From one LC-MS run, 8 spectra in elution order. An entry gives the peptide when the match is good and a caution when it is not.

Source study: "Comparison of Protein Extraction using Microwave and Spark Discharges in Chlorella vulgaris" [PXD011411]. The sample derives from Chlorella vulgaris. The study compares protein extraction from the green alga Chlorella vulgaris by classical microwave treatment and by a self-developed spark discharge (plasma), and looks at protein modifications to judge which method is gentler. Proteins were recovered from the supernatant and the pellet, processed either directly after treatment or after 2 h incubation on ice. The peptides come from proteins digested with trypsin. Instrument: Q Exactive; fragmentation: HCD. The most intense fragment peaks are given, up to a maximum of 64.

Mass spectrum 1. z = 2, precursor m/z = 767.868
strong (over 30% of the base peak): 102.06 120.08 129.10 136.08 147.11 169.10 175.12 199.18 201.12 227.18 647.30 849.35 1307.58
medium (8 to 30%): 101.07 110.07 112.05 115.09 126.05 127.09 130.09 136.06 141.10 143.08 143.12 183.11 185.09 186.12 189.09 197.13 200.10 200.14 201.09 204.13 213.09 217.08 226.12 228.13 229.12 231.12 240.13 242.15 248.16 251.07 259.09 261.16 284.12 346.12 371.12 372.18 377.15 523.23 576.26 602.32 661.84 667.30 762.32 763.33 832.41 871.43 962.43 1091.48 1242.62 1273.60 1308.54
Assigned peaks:
129.10: y1-H2O
199.18: a2
849.35: y8
1307.58: y12
147.11: y1
227.18: b2
647.30: y6
102.06: immonium E
962.43: y9
576.26: y5
261.16: y2
130.09: y1-NH3
346.12: int. SEE
1273.60: b12
372.18: y3-H2O
1091.48: y10
763.33: y7 iso1
762.32: y7
Rank 1: LLSEELSDAGEENK via the M+1 peak
Match confidence: 0.99
Close rivals: none
Modified residues: none | Molecular formula: C63H104N16O28 | Explained intensity: 40% | Protein's organism: Chlorella vulgaris | Precursor neutral mass: 1533.721 Da (M+1 peak)

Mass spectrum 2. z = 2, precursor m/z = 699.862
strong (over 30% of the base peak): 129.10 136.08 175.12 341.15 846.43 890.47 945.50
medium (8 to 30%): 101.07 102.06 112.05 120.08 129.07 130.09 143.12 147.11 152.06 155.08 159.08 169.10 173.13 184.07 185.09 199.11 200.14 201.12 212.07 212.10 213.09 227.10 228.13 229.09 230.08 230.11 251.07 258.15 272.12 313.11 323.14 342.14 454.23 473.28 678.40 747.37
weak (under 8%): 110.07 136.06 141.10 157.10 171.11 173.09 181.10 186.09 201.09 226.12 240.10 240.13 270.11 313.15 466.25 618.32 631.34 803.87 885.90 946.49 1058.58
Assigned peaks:
341.15: b3
175.12: y1
846.43: y7
945.50: y8
102.06: immonium E
101.07: immonium Q
213.09: b2
747.37: y6
185.09: a2
454.23: b4
323.14: b3-H2O
313.15: a3
618.32: y5
1058.58: y9
Rank 1: (+26)-EGQLVVESEQVR
Match confidence: 0.90
Close rivals: none
Modified residues: an acetaldehyde adduct on the N-terminus | Explained intensity: 28% | Protein's organism: Chlorella vulgaris | Precursor neutral mass: 1397.709 Da

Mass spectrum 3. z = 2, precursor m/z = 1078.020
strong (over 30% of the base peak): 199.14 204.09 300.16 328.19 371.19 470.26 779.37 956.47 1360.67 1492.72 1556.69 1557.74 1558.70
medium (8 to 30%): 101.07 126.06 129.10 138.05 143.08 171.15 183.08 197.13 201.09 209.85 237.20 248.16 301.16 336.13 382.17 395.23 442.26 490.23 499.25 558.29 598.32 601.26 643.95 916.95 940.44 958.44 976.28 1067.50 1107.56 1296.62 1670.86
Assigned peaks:
956.47: y8
199.14: b2
779.37: y13 2+
470.26: b5
371.19: int. VEAA
328.19: b3
300.16: int. VEA
171.15: a2
129.10: y1-H2O
558.29: y4
197.13: int. PV
598.32: b6
395.23: y3
101.07: immonium Q
1067.50: y9-H2O
201.09: int. EA
1296.62: b12
183.08: int. EA-H2O
248.16: y2
143.08: int. AA
442.26: a5
Rank 1: VVEAAQPVM(ox)EQ(deam)PTAEYFTK
Match confidence: 0.45
Close rivals: VVEAAQPVM(ox)EQPTAEYFTK via the M+1 peak, 0.40
Deamidation and a 13C precursor both add about 1 Da.
Protein's organism: Chlorella vulgaris | Precursor neutral mass: 2154.025 Da

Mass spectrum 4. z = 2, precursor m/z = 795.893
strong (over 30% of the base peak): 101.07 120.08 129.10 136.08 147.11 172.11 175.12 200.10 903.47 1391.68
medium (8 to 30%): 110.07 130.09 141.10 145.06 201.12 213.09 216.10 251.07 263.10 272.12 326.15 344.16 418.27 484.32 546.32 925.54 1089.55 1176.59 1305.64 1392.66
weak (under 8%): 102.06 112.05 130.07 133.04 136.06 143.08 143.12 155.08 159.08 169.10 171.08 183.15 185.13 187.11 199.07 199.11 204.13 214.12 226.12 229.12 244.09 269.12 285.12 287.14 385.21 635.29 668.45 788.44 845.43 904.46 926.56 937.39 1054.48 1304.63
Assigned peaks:
101.07: a1
172.11: a2
200.10: b2
129.10: y1-H2O
903.47: y8
1391.68: y13
147.11: y1
130.09: y1-NH3
1176.59: y10
546.32: y5
216.10: int. ASG
326.15: b4-H2O
418.27: y4
1089.55: y9
344.16: b4
145.06: int. SG
1305.64: y12 iso1
269.12: b3-H2O
788.44: y7
159.08: int. AS
287.14: b3
1304.63: y12
102.06: immonium E
Rank 1: (cam)-AASGASWDELQGTLK
Match confidence: 0.65
Close rivals: none
Precursor neutral mass: 1589.771 Da

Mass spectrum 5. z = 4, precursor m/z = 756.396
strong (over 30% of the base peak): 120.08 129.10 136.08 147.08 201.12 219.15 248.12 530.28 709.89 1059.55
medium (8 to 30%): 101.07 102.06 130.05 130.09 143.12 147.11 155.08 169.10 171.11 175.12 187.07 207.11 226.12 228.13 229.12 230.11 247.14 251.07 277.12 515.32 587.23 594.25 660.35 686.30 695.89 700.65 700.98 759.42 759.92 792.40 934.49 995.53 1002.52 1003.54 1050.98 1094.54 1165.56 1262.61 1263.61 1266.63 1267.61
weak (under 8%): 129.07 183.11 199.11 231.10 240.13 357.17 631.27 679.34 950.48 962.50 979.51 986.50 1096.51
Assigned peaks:
530.28: y9 2+
1059.55: y9
709.89: b16 2+
129.10: y1-H2O
660.35: b15 2+
101.07: immonium Q
147.11: y1
102.06: immonium E
226.12: int. GPA
130.09: y1-NH3
792.40: y6
171.11: a2
759.92: b17 2+ iso1
759.42: b17 2+
228.13: int. AVG
199.11: b2
240.13: int. PAA
357.17: b4
962.50: y8
679.34: y13-H2O 2+
Rank 1: TPASSPSKPAAVGPAVVEGASTPGIQM(ox)QELK via the M+1 peak
Match confidence: 0.90
Close rivals: none
Modified residues: oxidation on M27 | Molecular formula: C130H217N35O45S | Explained intensity: 30% | Protein's organism: Chlorella vulgaris | Precursor neutral mass: 3021.555 Da (M+1 peak)

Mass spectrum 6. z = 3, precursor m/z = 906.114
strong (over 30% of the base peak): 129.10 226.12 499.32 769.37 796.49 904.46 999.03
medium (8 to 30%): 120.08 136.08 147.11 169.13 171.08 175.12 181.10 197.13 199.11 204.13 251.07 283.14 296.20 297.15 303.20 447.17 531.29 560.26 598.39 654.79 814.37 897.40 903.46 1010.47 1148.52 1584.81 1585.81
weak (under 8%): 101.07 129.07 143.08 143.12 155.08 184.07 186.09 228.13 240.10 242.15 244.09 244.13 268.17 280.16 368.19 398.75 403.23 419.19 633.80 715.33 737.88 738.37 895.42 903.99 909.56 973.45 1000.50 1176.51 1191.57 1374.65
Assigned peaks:
499.32: y5
796.49: y8
129.10: y1-H2O
226.12: int. PGA
204.13: y2
147.11: y1
303.20: y3
171.08: b2-H2O
447.17: b4
296.20: int. VPV
560.26: b5
297.15: int. PGAA
598.39: y6
101.07: immonium Q
368.19: int. PGAAA
398.75: y8 2+
186.09: int. AGG
Rank 1: STEELDSM(ox)PGAAAGGGTEQLPTVPVVGK via the M+2 peak
Match confidence: 0.75
Close rivals: STEELDSMP(ox)GAAAGGGTEQLPTVPVVGK via the M+2 peak, 0.15
The doubt is over which residue is modified.
Protein's organism: Chlorella vulgaris | Precursor neutral mass: 2715.320 Da (M+2 peak)

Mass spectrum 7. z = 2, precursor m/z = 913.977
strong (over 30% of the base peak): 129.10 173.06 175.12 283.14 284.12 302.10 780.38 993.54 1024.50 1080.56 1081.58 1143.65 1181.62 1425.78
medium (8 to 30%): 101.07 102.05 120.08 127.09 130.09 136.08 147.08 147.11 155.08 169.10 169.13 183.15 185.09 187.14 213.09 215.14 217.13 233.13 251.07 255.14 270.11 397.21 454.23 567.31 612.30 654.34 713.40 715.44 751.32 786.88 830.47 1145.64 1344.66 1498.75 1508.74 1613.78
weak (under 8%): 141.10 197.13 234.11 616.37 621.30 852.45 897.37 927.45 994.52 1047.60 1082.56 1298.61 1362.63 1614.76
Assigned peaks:
1143.65: y10
283.14: int. PGQ
1425.78: y13
173.06: b2
302.10: b3
175.12: y1
713.40: y13 2+
101.07: immonium Q
102.05: immonium E
120.08: immonium F
Rank 1: GDEVPGQPAQDIVFVVR via the M+1 peak
Match confidence: 0.60
Close rivals: none
Precursor neutral mass: 1825.939 Da (M+1 peak)

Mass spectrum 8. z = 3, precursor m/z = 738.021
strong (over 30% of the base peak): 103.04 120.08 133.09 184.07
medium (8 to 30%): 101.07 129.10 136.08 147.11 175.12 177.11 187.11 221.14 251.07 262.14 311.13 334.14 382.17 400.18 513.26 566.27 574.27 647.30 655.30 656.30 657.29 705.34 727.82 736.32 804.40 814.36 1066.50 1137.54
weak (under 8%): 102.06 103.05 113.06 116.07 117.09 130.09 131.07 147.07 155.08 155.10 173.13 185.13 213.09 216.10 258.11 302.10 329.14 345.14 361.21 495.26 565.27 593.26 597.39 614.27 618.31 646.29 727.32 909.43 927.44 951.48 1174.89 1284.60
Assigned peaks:
120.08: immonium F
705.34: y6
101.07: immonium Q
382.17: b4-H2O
311.13: b3-H2O
804.40: y7
147.11: y1
400.18: b4
334.14: int. FAD
262.14: y2
1137.54: y10
129.10: y1-H2O
814.36: b8
513.26: b5
1066.50: y9
130.09: y1-NH3
951.48: y8
495.26: b5-H2O
302.10: int. ADD
618.31: y5
361.21: y3
927.44: b9
345.14: int. SQE
102.06: a1
909.43: b9-H2O
329.14: b3
1284.60: y11
Rank 1: EAQAIADDIFADFVSQEVDK via the M+1 peak
Match confidence: 0.99
Close rivals: none
Modified residues: none | Molecular formula: C97H147N23O36 | Explained intensity: 41% | Protein's organism: Chlorella vulgaris | Precursor neutral mass: 2211.041 Da (M+1 peak)